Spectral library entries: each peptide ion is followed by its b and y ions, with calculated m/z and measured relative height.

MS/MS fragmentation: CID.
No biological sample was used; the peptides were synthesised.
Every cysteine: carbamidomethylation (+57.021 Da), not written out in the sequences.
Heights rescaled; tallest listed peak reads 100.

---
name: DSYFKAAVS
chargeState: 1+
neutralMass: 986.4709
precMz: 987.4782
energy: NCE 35
peak_list:
  - {mz: 276.155, intensity: 1, label: "y3"}
  - {mz: 347.193, intensity: 1, label: "y4"}
  - {mz: 366.130, intensity: 4, label: "b3"}
  - {mz: 475.287, intensity: 3, label: "y5"}
  - {mz: 513.198, intensity: 8, label: "b4"}
  - {mz: 622.356, intensity: 3, label: "y6"}
  - {mz: 641.293, intensity: 5, label: "b5"}
  - {mz: 712.330, intensity: 23, label: "b6"}
  - {mz: 783.367, intensity: 38, label: "b7"}
  - {mz: 785.419, intensity: 2, label: "y7"}
  - {mz: 872.451, intensity: 9, label: "y8"}
  - {mz: 882.436, intensity: 100, label: "b8"}

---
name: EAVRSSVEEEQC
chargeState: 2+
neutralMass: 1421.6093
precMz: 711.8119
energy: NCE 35
peak_list:
  - {mz: 201.087, intensity: 1, label: "b2"}
  - {mz: 300.155, intensity: 4, label: "b3"}
  - {mz: 307.107, intensity: 29, label: "y2"}
  - {mz: 429.719, intensity: 1, label: "b8^2"}
  - {mz: 436.150, intensity: 16, label: "y3"}
  - {mz: 456.257, intensity: 20, label: "b4"}
  - {mz: 494.241, intensity: 2, label: "b9^2"}
  - {mz: 543.289, intensity: 6, label: "b5"}
  - {mz: 558.762, intensity: 16, label: "b10^2"}
  - {mz: 562.238, intensity: 5, label: "y9^2"}
  - {mz: 565.192, intensity: 33, label: "y4"}
  - {mz: 611.772, intensity: 30, label: "y10^2"}
  - {mz: 622.791, intensity: 40, label: "b11^2"}
  - {mz: 630.321, intensity: 20, label: "b6"}
  - {mz: 647.291, intensity: 2, label: "y11^2"}
  - {mz: 694.235, intensity: 100, label: "y5"}
  - {mz: 729.389, intensity: 87, label: "b7"}
  - {mz: 793.303, intensity: 12, label: "y6"}
  - {mz: 858.432, intensity: 67, label: "b8"}
  - {mz: 880.335, intensity: 7, label: "y7"}
  - {mz: 967.367, intensity: 19, label: "y8"}
  - {mz: 987.474, intensity: 72, label: "b9"}
  - {mz: 1116.517, intensity: 74, label: "b10"}
  - {mz: 1123.468, intensity: 13, label: "y9"}
  - {mz: 1222.537, intensity: 3, label: "y10"}
  - {mz: 1244.575, intensity: 78, label: "b11"}

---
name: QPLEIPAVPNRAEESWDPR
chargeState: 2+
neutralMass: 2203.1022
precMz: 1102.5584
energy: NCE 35
peak_list:
  - {mz: 387.199, intensity: 2, label: "y3"}
  - {mz: 573.270, intensity: 3, label: "y9^2"}
  - {mz: 573.278, intensity: 3, label: "y4"}
  - {mz: 581.329, intensity: 4, label: "b5"}
  - {mz: 608.346, intensity: 4, label: "b11^2"}
  - {mz: 660.310, intensity: 17, label: "y5"}
  - {mz: 678.382, intensity: 3, label: "b6"}
  - {mz: 678.818, intensity: 3, label: "y11^2"}
  - {mz: 708.386, intensity: 4, label: "b13^2"}
  - {mz: 728.352, intensity: 6, label: "y12^2"}
  - {mz: 749.419, intensity: 2, label: "b7"}
  - {mz: 772.907, intensity: 2, label: "b14^2"}
  - {mz: 789.353, intensity: 17, label: "y6"}
  - {mz: 816.423, intensity: 5, label: "b15^2"}
  - {mz: 848.488, intensity: 4, label: "b8"}
  - {mz: 868.939, intensity: 13, label: "y15^2"}
  - {mz: 909.463, intensity: 3, label: "b16^2"}
  - {mz: 918.395, intensity: 4, label: "y7"}
  - {mz: 933.461, intensity: 9, label: "y16^2"}
  - {mz: 945.540, intensity: 1, label: "b9"}
  - {mz: 989.432, intensity: 12, label: "y8"}
  - {mz: 990.003, intensity: 21, label: "y17^2"}
  - {mz: 1015.503, intensity: 16, label: "b18^2"}
  - {mz: 1038.529, intensity: 81, label: "y18^2"}
  - {mz: 1059.583, intensity: 15, label: "b10"}
  - {mz: 1215.684, intensity: 3, label: "b11"}
  - {mz: 1259.576, intensity: 1, label: "y10"}
  - {mz: 1356.629, intensity: 5, label: "y11"}
  - {mz: 1415.764, intensity: 5, label: "b13"}
  - {mz: 1455.698, intensity: 2, label: "y12"}
  - {mz: 1526.735, intensity: 4, label: "y13"}
  - {mz: 1544.807, intensity: 15, label: "b14"}
  - {mz: 1623.787, intensity: 2, label: "y14"}
  - {mz: 1631.839, intensity: 2, label: "b15"}
  - {mz: 1817.918, intensity: 2, label: "b16"}
  - {mz: 1932.945, intensity: 100, label: "b17"}

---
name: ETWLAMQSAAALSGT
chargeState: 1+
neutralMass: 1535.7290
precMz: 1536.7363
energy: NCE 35
peak_list:
  - {mz: 530.261, intensity: 1, label: "b4"}
  - {mz: 601.298, intensity: 1, label: "b5"}
  - {mz: 732.339, intensity: 2, label: "b6"}
  - {mz: 805.405, intensity: 2, label: "y9"}
  - {mz: 860.397, intensity: 4, label: "b7"}
  - {mz: 936.445, intensity: 3, label: "y10"}
  - {mz: 947.429, intensity: 3, label: "b8"}
  - {mz: 1007.483, intensity: 2, label: "y11"}
  - {mz: 1018.466, intensity: 9, label: "b9"}
  - {mz: 1089.503, intensity: 29, label: "b10"}
  - {mz: 1120.567, intensity: 1, label: "y12"}
  - {mz: 1160.541, intensity: 69, label: "b11"}
  - {mz: 1273.625, intensity: 100, label: "b12"}
  - {mz: 1306.646, intensity: 5, label: "y13"}
  - {mz: 1360.657, intensity: 54, label: "b13"}
  - {mz: 1417.678, intensity: 13, label: "b14"}

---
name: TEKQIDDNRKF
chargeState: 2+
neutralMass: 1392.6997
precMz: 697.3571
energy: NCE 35
peak_list:
  - {mz: 231.098, intensity: 2, label: "b2"}
  - {mz: 294.181, intensity: 2, label: "y2"}
  - {mz: 300.671, intensity: 1, label: "b5^2"}
  - {mz: 340.180, intensity: 1, label: "y5^2"}
  - {mz: 359.193, intensity: 4, label: "b3"}
  - {mz: 397.693, intensity: 1, label: "y6^2"}
  - {mz: 450.282, intensity: 1, label: "y3"}
  - {mz: 454.235, intensity: 1, label: "y7^2"}
  - {mz: 487.251, intensity: 33, label: "b4"}
  - {mz: 518.265, intensity: 5, label: "y8^2"}
  - {mz: 550.770, intensity: 5, label: "b9^2"}
  - {mz: 564.325, intensity: 70, label: "y4"}
  - {mz: 582.312, intensity: 85, label: "y9^2"}
  - {mz: 600.335, intensity: 27, label: "b5"}
  - {mz: 614.818, intensity: 89, label: "b10^2"}
  - {mz: 646.833, intensity: 2, label: "y10^2"}
  - {mz: 679.352, intensity: 100, label: "y5"}
  - {mz: 715.362, intensity: 30, label: "b6"}
  - {mz: 794.379, intensity: 43, label: "y6"}
  - {mz: 830.389, intensity: 32, label: "b7"}
  - {mz: 907.463, intensity: 47, label: "y7"}
  - {mz: 944.432, intensity: 1, label: "b8"}
  - {mz: 1035.522, intensity: 32, label: "y8"}
  - {mz: 1100.533, intensity: 7, label: "b9"}

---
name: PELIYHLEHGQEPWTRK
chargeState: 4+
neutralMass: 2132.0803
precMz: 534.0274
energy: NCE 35
peak_list:
  - {mz: 197.452, intensity: 1, label: "y4^3"}
  - {mz: 227.103, intensity: 21, label: "b2"}
  - {mz: 229.803, intensity: 3, label: "y5^3"}
  - {mz: 295.674, intensity: 1, label: "y4^2"}
  - {mz: 303.214, intensity: 3, label: "y2"}
  - {mz: 315.503, intensity: 2, label: "y7^3"}
  - {mz: 334.510, intensity: 2, label: "y8^3"}
  - {mz: 340.187, intensity: 13, label: "b3"}
  - {mz: 344.200, intensity: 75, label: "y5^2"}
  - {mz: 377.200, intensity: 20, label: "b6^2"}
  - {mz: 378.198, intensity: 3, label: "b9^3"}
  - {mz: 380.197, intensity: 4, label: "y9^3"}
  - {mz: 397.205, intensity: 3, label: "b10^3"}
  - {mz: 404.262, intensity: 19, label: "y3"}
  - {mz: 408.722, intensity: 3, label: "y6^2"}
  - {mz: 423.211, intensity: 2, label: "y10^3"}
  - {mz: 433.742, intensity: 9, label: "b7^2"}
  - {mz: 453.271, intensity: 8, label: "b4"}
  - {mz: 472.751, intensity: 2, label: "y7^2"}
  - {mz: 482.905, intensity: 65, label: "b12^3"}
  - {mz: 498.263, intensity: 15, label: "b8^2"}
  - {mz: 501.262, intensity: 14, label: "y8^2"}
  - {mz: 506.592, intensity: 19, label: "y12^3"}
  - {mz: 515.256, intensity: 39, label: "b13^3"}
  - {mz: 566.793, intensity: 16, label: "b9^2"}
  - {mz: 569.791, intensity: 24, label: "y9^2"}
  - {mz: 577.283, intensity: 11, label: "b14^3"}
  - {mz: 590.341, intensity: 18, label: "y4"}
  - {mz: 595.304, intensity: 11, label: "b10^2"}
  - {mz: 598.641, intensity: 33, label: "y14^3"}
  - {mz: 610.965, intensity: 15, label: "b15^3"}
  - {mz: 616.334, intensity: 12, label: "b5"}
  - {mz: 634.313, intensity: 27, label: "y10^2"}
  - {mz: 659.333, intensity: 26, label: "b11^2"}
  - {mz: 679.350, intensity: 62, label: "y16^3"}
  - {mz: 687.394, intensity: 100, label: "y5"}
  - {mz: 690.855, intensity: 52, label: "y11^2"}
  - {mz: 723.854, intensity: 76, label: "b12^2"}
  - {mz: 753.393, intensity: 10, label: "b6"}
  - {mz: 759.384, intensity: 12, label: "y12^2"}
  - {mz: 772.381, intensity: 4, label: "b13^2"}
  - {mz: 816.436, intensity: 8, label: "y6"}
  - {mz: 840.916, intensity: 24, label: "y13^2"}
  - {mz: 865.420, intensity: 3, label: "b14^2"}
  - {mz: 866.477, intensity: 3, label: "b7"}
  - {mz: 897.458, intensity: 7, label: "y14^2"}
  - {mz: 944.495, intensity: 1, label: "y7"}
  - {mz: 993.995, intensity: 1, label: "b16^2"}
  - {mz: 995.520, intensity: 7, label: "b8"}
  - {mz: 1001.516, intensity: 2, label: "y8"}
  - {mz: 1018.521, intensity: 1, label: "y16^2"}
  - {mz: 1132.579, intensity: 1, label: "b9"}
  - {mz: 1138.575, intensity: 1, label: "y9"}
  - {mz: 1267.618, intensity: 1, label: "y10"}
  - {mz: 1446.701, intensity: 1, label: "b12"}

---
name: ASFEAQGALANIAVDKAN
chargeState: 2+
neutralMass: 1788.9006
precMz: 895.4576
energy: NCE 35
peak_list:
  - {mz: 306.145, intensity: 1, label: "b3"}
  - {mz: 332.193, intensity: 5, label: "y3"}
  - {mz: 435.187, intensity: 7, label: "b4"}
  - {mz: 447.220, intensity: 25, label: "y4"}
  - {mz: 458.248, intensity: 1, label: "y9^2"}
  - {mz: 506.225, intensity: 7, label: "b5"}
  - {mz: 514.790, intensity: 1, label: "y10^2"}
  - {mz: 546.288, intensity: 20, label: "y5"}
  - {mz: 550.309, intensity: 1, label: "y11^2"}
  - {mz: 617.325, intensity: 38, label: "y6"}
  - {mz: 634.283, intensity: 16, label: "b6"}
  - {mz: 678.367, intensity: 3, label: "y14^2"}
  - {mz: 691.305, intensity: 6, label: "b7"}
  - {mz: 730.409, intensity: 14, label: "y7"}
  - {mz: 742.889, intensity: 2, label: "y15^2"}
  - {mz: 762.342, intensity: 20, label: "b8"}
  - {mz: 793.912, intensity: 9, label: "b16^2"}
  - {mz: 816.423, intensity: 12, label: "y16^2"}
  - {mz: 829.431, intensity: 100, label: "b17^2"}
  - {mz: 844.452, intensity: 34, label: "y8"}
  - {mz: 859.939, intensity: 3, label: "y17^2"}
  - {mz: 875.426, intensity: 19, label: "b9"}
  - {mz: 915.489, intensity: 40, label: "y9"}
  - {mz: 946.463, intensity: 22, label: "b10"}
  - {mz: 1028.573, intensity: 36, label: "y10"}
  - {mz: 1060.506, intensity: 11, label: "b11"}
  - {mz: 1099.611, intensity: 15, label: "y11"}
  - {mz: 1156.632, intensity: 60, label: "y12"}
  - {mz: 1173.590, intensity: 45, label: "b12"}
  - {mz: 1244.627, intensity: 28, label: "b13"}
  - {mz: 1284.691, intensity: 16, label: "y13"}
  - {mz: 1343.695, intensity: 40, label: "b14"}
  - {mz: 1355.728, intensity: 15, label: "y14"}
  - {mz: 1458.722, intensity: 14, label: "b15"}
  - {mz: 1484.770, intensity: 2, label: "y15"}
  - {mz: 1586.817, intensity: 1, label: "b16"}
  - {mz: 1657.854, intensity: 1, label: "b17"}

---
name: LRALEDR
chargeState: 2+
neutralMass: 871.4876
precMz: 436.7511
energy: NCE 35
peak_list:
  - {mz: 175.119, intensity: 28, label: "y1"}
  - {mz: 270.192, intensity: 4, label: "b2"}
  - {mz: 290.146, intensity: 36, label: "y2"}
  - {mz: 292.182, intensity: 7, label: "b5^2"}
  - {mz: 302.158, intensity: 14, label: "y5^2"}
  - {mz: 341.230, intensity: 8, label: "b3"}
  - {mz: 380.209, intensity: 14, label: "y6^2"}
  - {mz: 419.188, intensity: 100, label: "y3"}
  - {mz: 454.314, intensity: 7, label: "b4"}
  - {mz: 532.273, intensity: 3, label: "y4"}
  - {mz: 583.356, intensity: 38, label: "b5"}
  - {mz: 603.310, intensity: 13, label: "y5"}
  - {mz: 698.383, intensity: 28, label: "b6"}
  - {mz: 759.411, intensity: 3, label: "y6"}

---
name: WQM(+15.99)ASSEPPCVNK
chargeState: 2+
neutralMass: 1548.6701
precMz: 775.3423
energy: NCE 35
peak_list:
  - {mz: 261.156, intensity: 3, label: "y2"}
  - {mz: 315.145, intensity: 7, label: "b2"}
  - {mz: 360.224, intensity: 2, label: "y3"}
  - {mz: 422.205, intensity: 1, label: "y7^2"}
  - {mz: 462.181, intensity: 4, label: "b3"}
  - {mz: 509.237, intensity: 1, label: "y9^2"}
  - {mz: 520.255, intensity: 1, label: "y4"}
  - {mz: 533.218, intensity: 5, label: "b4"}
  - {mz: 617.308, intensity: 4, label: "y5"}
  - {mz: 618.273, intensity: 4, label: "y11^2"}
  - {mz: 620.250, intensity: 4, label: "b5"}
  - {mz: 682.303, intensity: 2, label: "y12^2"}
  - {mz: 707.282, intensity: 3, label: "b6"}
  - {mz: 714.360, intensity: 100, label: "y6"}
  - {mz: 836.324, intensity: 28, label: "b7"}
  - {mz: 843.403, intensity: 9, label: "y7"}
  - {mz: 930.435, intensity: 15, label: "y8"}
  - {mz: 933.377, intensity: 2, label: "b8"}
  - {mz: 1017.467, intensity: 15, label: "y9"}
  - {mz: 1030.430, intensity: 1, label: "b9"}
  - {mz: 1088.504, intensity: 14, label: "y10"}
  - {mz: 1190.460, intensity: 3, label: "b10"}
  - {mz: 1235.539, intensity: 23, label: "y11"}
  - {mz: 1289.529, intensity: 8, label: "b11"}
  - {mz: 1363.598, intensity: 1, label: "y12"}
  - {mz: 1403.572, intensity: 2, label: "b12"}

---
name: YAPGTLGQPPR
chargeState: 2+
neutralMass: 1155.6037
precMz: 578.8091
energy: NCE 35
peak_list:
  - {mz: 175.119, intensity: 1, label: "y1"}
  - {mz: 235.108, intensity: 1, label: "b2"}
  - {mz: 272.172, intensity: 1, label: "y2"}
  - {mz: 277.656, intensity: 1, label: "y5^2"}
  - {mz: 332.160, intensity: 1, label: "b3"}
  - {mz: 334.198, intensity: 1, label: "y6^2"}
  - {mz: 369.224, intensity: 9, label: "y3"}
  - {mz: 384.722, intensity: 1, label: "y7^2"}
  - {mz: 389.182, intensity: 1, label: "b4"}
  - {mz: 461.759, intensity: 100, label: "y9^2"}
  - {mz: 490.230, intensity: 1, label: "b5"}
  - {mz: 497.277, intensity: 2, label: "y10^2"}
  - {mz: 497.283, intensity: 2, label: "y4"}
  - {mz: 554.305, intensity: 8, label: "y5"}
  - {mz: 603.314, intensity: 4, label: "b6"}
  - {mz: 660.335, intensity: 1, label: "b7"}
  - {mz: 667.389, intensity: 3, label: "y6"}
  - {mz: 768.436, intensity: 1, label: "y7"}
  - {mz: 788.394, intensity: 7, label: "b8"}
  - {mz: 825.458, intensity: 1, label: "y8"}
  - {mz: 885.446, intensity: 1, label: "b9"}
  - {mz: 922.510, intensity: 4, label: "y9"}
  - {mz: 982.499, intensity: 1, label: "b10"}
  - {mz: 993.548, intensity: 1, label: "y10"}

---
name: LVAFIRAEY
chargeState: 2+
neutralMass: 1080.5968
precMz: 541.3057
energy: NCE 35
peak_list:
  - {mz: 182.081, intensity: 9, label: "y1"}
  - {mz: 213.160, intensity: 29, label: "b2"}
  - {mz: 269.635, intensity: 1, label: "y4^2"}
  - {mz: 284.197, intensity: 11, label: "b3"}
  - {mz: 311.124, intensity: 1, label: "y2"}
  - {mz: 326.177, intensity: 1, label: "y5^2"}
  - {mz: 350.729, intensity: 1, label: "b6^2"}
  - {mz: 382.161, intensity: 2, label: "y3"}
  - {mz: 386.247, intensity: 2, label: "b7^2"}
  - {mz: 399.711, intensity: 1, label: "y6^2"}
  - {mz: 431.265, intensity: 11, label: "b4"}
  - {mz: 435.229, intensity: 7, label: "y7^2"}
  - {mz: 450.769, intensity: 20, label: "b8^2"}
  - {mz: 484.764, intensity: 1, label: "y8^2"}
  - {mz: 538.262, intensity: 1, label: "y4"}
  - {mz: 651.346, intensity: 24, label: "y5"}
  - {mz: 700.450, intensity: 5, label: "b6"}
  - {mz: 771.488, intensity: 4, label: "b7"}
  - {mz: 798.414, intensity: 21, label: "y6"}
  - {mz: 869.452, intensity: 100, label: "y7"}
  - {mz: 900.530, intensity: 29, label: "b8"}
  - {mz: 968.520, intensity: 1, label: "y8"}

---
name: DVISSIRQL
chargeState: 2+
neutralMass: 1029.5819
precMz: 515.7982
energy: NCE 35
peak_list:
  - {mz: 215.103, intensity: 38, label: "b2"}
  - {mz: 260.160, intensity: 9, label: "y2"}
  - {mz: 308.692, intensity: 1, label: "y5^2"}
  - {mz: 328.187, intensity: 39, label: "b3"}
  - {mz: 352.208, intensity: 1, label: "y6^2"}
  - {mz: 386.222, intensity: 1, label: "b7^2"}
  - {mz: 408.751, intensity: 72, label: "y7^2"}
  - {mz: 415.219, intensity: 18, label: "b4"}
  - {mz: 416.262, intensity: 39, label: "y3"}
  - {mz: 450.251, intensity: 28, label: "b8^2"}
  - {mz: 458.285, intensity: 2, label: "y8^2"}
  - {mz: 502.251, intensity: 5, label: "b5"}
  - {mz: 529.346, intensity: 26, label: "y4"}
  - {mz: 615.335, intensity: 8, label: "b6"}
  - {mz: 616.378, intensity: 32, label: "y5"}
  - {mz: 703.410, intensity: 100, label: "y6"}
  - {mz: 771.436, intensity: 24, label: "b7"}
  - {mz: 816.494, intensity: 44, label: "y7"}
  - {mz: 899.495, intensity: 12, label: "b8"}

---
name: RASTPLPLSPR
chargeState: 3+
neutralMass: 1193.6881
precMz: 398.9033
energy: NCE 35
peak_list:
  - {mz: 114.576, intensity: 1, label: "b2^2"}
  - {mz: 158.092, intensity: 1, label: "b3^2"}
  - {mz: 175.119, intensity: 1, label: "y1"}
  - {mz: 180.106, intensity: 1, label: "y3^2"}
  - {mz: 228.146, intensity: 1, label: "b2"}
  - {mz: 257.143, intensity: 32, label: "b5^2"}
  - {mz: 272.172, intensity: 1, label: "y2"}
  - {mz: 285.174, intensity: 100, label: "y5^2"}
  - {mz: 313.685, intensity: 24, label: "b6^2"}
  - {mz: 315.178, intensity: 1, label: "b3"}
  - {mz: 341.716, intensity: 1, label: "y6^2"}
  - {mz: 359.204, intensity: 5, label: "y3"}
  - {mz: 362.211, intensity: 6, label: "b7^2"}
  - {mz: 390.242, intensity: 4, label: "y7^2"}
  - {mz: 416.225, intensity: 3, label: "b4"}
  - {mz: 418.753, intensity: 2, label: "b8^2"}
  - {mz: 440.766, intensity: 1, label: "y8^2"}
  - {mz: 462.269, intensity: 1, label: "b9^2"}
  - {mz: 472.288, intensity: 3, label: "y4"}
  - {mz: 484.282, intensity: 1, label: "y9^2"}
  - {mz: 510.795, intensity: 1, label: "b10^2"}
  - {mz: 513.278, intensity: 2, label: "b5"}
  - {mz: 569.341, intensity: 37, label: "y5"}
  - {mz: 626.362, intensity: 40, label: "b6"}
  - {mz: 682.425, intensity: 1, label: "y6"}
  - {mz: 779.477, intensity: 1, label: "y7"}
  - {mz: 836.499, intensity: 1, label: "b8"}

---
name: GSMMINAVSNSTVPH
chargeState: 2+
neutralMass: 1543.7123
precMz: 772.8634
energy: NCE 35
peak_list:
  - {mz: 253.130, intensity: 44, label: "y2"}
  - {mz: 276.101, intensity: 1, label: "b3"}
  - {mz: 352.198, intensity: 29, label: "y3"}
  - {mz: 371.180, intensity: 1, label: "y7^2"}
  - {mz: 407.142, intensity: 6, label: "b4"}
  - {mz: 453.246, intensity: 6, label: "y4"}
  - {mz: 456.233, intensity: 1, label: "y9^2"}
  - {mz: 513.254, intensity: 1, label: "y10^2"}
  - {mz: 520.226, intensity: 11, label: "b5"}
  - {mz: 540.278, intensity: 16, label: "y5"}
  - {mz: 634.269, intensity: 4, label: "b6"}
  - {mz: 635.316, intensity: 3, label: "y12^2"}
  - {mz: 654.321, intensity: 22, label: "y6"}
  - {mz: 700.837, intensity: 3, label: "y13^2"}
  - {mz: 705.306, intensity: 14, label: "b7"}
  - {mz: 741.353, intensity: 82, label: "y7"}
  - {mz: 744.353, intensity: 5, label: "y14^2"}
  - {mz: 804.374, intensity: 23, label: "b8"}
  - {mz: 840.421, intensity: 36, label: "y8"}
  - {mz: 891.406, intensity: 12, label: "b9"}
  - {mz: 911.458, intensity: 20, label: "y9"}
  - {mz: 1005.449, intensity: 9, label: "b10"}
  - {mz: 1025.501, intensity: 53, label: "y10"}
  - {mz: 1092.481, intensity: 8, label: "b11"}
  - {mz: 1138.585, intensity: 14, label: "y11"}
  - {mz: 1193.529, intensity: 37, label: "b12"}
  - {mz: 1269.626, intensity: 3, label: "y12"}
  - {mz: 1292.597, intensity: 100, label: "b13"}
  - {mz: 1389.650, intensity: 2, label: "b14"}